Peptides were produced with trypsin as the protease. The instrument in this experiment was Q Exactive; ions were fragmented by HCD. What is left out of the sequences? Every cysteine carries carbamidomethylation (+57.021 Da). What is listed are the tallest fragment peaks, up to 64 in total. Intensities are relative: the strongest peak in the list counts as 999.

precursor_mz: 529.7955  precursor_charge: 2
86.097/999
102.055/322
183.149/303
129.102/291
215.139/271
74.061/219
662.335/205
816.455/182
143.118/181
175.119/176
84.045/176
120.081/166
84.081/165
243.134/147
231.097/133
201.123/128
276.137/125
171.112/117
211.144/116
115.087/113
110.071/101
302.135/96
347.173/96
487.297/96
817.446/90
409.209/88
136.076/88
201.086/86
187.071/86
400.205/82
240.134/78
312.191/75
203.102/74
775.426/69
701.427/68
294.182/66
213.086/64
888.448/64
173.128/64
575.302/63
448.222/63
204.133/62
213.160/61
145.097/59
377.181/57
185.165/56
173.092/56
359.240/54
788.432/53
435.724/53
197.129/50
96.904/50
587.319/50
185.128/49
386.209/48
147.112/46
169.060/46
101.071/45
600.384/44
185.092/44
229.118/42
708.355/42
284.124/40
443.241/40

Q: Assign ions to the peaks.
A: y1 +R = 175.119, y3 +AI = 359.240, y4 +Q = 487.297, y5 +I = 600.384, y6 +T = 701.427, y7 +D = 816.455, b2 +LE = 243.134, a2 = 215.139, imm. T = 74.061, imm. E-H2O = 84.045, imm. L/I = 86.097, imm. Q = 101.071, imm. E = 102.055

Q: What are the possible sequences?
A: LEDTIQAIR
How sure: 99%

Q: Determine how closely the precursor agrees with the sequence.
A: The computed m/z is 529.7957; the error is therefore -0.3 ppm.

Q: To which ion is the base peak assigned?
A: m/z: 86.097 | Ion: imm. L/I | Description: the immonium ion of leucine or isoleucine

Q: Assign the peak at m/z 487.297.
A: m/z 487.297 represents y4, namely the last 4 residues (QAIR), charge 1+.

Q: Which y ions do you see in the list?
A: y1, y3, y4, y5, y6 and y7.